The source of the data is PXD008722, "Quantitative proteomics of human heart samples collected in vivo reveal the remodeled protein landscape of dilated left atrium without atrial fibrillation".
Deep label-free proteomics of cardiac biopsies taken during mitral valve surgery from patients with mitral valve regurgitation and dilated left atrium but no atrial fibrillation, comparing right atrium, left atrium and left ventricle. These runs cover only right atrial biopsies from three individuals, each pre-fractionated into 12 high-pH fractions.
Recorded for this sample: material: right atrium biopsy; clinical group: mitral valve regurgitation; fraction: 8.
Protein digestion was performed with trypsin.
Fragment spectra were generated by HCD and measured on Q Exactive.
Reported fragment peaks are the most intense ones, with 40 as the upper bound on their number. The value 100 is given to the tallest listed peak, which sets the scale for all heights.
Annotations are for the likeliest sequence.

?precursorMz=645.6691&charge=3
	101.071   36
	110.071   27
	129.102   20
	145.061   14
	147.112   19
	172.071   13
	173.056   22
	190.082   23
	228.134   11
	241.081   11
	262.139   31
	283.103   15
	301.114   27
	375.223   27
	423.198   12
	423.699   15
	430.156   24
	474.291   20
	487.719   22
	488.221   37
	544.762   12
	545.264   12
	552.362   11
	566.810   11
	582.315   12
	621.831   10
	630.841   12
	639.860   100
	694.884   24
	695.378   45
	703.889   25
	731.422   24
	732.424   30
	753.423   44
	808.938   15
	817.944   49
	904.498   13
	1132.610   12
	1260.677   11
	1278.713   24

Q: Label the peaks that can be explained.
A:
ion	m/z
y1	147.112
y2	262.139
y3	375.223
y4	474.291
y11	1278.713
y11^2	639.860
y12^2	703.889
y13^2	753.423
y14^2	817.944
b2	173.056
b3	301.114
b4	430.156
y1-18	129.102
y12-18^2	694.884
y12-17^2	695.378
y14-18^2	808.938
b3-18	283.103
a2	145.061
int. VQ	228.134
Imm-Q	101.071
Imm-H	110.071

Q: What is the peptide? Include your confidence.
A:
1) DGQEVQPSDRVHIVIDK (high)

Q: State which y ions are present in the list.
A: y1, y2, y3, y4, y11, y12, y13 and y14.